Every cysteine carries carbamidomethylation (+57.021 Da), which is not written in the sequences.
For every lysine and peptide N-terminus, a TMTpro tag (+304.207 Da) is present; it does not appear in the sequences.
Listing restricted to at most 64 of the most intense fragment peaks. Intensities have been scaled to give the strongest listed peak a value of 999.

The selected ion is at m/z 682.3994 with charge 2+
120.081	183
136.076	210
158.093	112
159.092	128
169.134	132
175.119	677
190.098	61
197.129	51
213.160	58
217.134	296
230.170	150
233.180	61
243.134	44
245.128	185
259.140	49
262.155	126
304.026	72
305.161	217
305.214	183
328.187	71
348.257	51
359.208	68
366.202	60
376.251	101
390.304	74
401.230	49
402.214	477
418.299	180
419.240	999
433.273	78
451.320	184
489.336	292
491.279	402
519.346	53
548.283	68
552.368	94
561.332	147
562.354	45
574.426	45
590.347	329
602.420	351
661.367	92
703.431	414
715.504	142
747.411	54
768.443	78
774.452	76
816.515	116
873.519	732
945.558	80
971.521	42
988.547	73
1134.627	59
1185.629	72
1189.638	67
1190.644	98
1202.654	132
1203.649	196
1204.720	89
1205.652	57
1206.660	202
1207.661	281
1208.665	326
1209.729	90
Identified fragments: y1 +R 175.12; y3 +PF 419.24; y4 +E 548.28; y5 +L 661.37; y6 +L 774.45; y7 +V 873.52; y8 +D 988.55; b1 +A 376.25; b2 +D 491.28; b3 +V 590.35; b4 +L 703.43; b5 +L 816.52; b6 +E 945.56; y1-17 158.09; y2-17 305.16; y3-18 401.23; y3-17 402.21; y8-17 971.52; a1 348.26; a3 562.35; int. VL 213.16; int. PF-28 217.13; int. LE 243.13; int. PF 245.13; int. DVL 328.19; Imm-F 120.08; intact tag 305.21
ID: ADVLLEPFR
Assignment confidence: 0.99
Modified residues: only the fixed ones; Calculated mass: 1362.7832 Da; From protein: Alpha-methylacyl-CoA racemase (Amacr, P70473)

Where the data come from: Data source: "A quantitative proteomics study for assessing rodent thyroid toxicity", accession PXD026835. The sample under study is from Rattus norvegicus. Conditions of this sample: strain: Wistar (RjHan:WI), male; material: liver; fraction: 1. Digestion: trypsin. Recorded with HCD fragmentation (instrument: Q Exactive HF).